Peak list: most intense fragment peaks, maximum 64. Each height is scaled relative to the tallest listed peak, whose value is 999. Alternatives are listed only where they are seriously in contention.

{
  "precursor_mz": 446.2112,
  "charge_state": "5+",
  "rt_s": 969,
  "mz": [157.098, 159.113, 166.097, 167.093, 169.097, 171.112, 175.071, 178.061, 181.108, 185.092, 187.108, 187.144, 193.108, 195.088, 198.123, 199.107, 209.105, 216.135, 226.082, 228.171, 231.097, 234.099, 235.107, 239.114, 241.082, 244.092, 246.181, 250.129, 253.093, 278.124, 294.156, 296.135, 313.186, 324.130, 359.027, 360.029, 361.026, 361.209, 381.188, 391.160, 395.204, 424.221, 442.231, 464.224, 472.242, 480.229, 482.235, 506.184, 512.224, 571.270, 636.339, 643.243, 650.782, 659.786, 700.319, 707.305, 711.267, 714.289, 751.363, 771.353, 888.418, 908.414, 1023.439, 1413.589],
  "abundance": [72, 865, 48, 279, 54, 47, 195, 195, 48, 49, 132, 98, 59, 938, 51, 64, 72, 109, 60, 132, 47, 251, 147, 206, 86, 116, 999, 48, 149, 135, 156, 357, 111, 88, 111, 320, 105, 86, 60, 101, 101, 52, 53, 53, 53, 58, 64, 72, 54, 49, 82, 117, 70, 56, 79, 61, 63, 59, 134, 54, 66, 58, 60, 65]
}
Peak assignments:
| m/z | ion |
|---|---|
| 246.181 | y2 +VK |
| 361.209 | y3 +D |
| 181.108 | y3²⁺ |
| 636.339 | y5 +FQ |
| 751.363 | y6 +D |
| 888.418 | y7 +H |
| 480.229 | y8²⁺ +A |
| 175.071 | b2 +SS |
| 228.171 | y2-H2O |
| 472.242 | y4-NH3 |
What it could be:
1. SSVGHTPSKEEEAHDFQDVK (confidence 90%)
Elemental formula: C94H143N27O36; Bonds covered: 7 of 19; Observed mass: 2226.020 Da; Specificity: one end was not made by the enzyme

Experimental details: Proteins were cut into peptides with trypsin. Fragment ions were generated by HCD.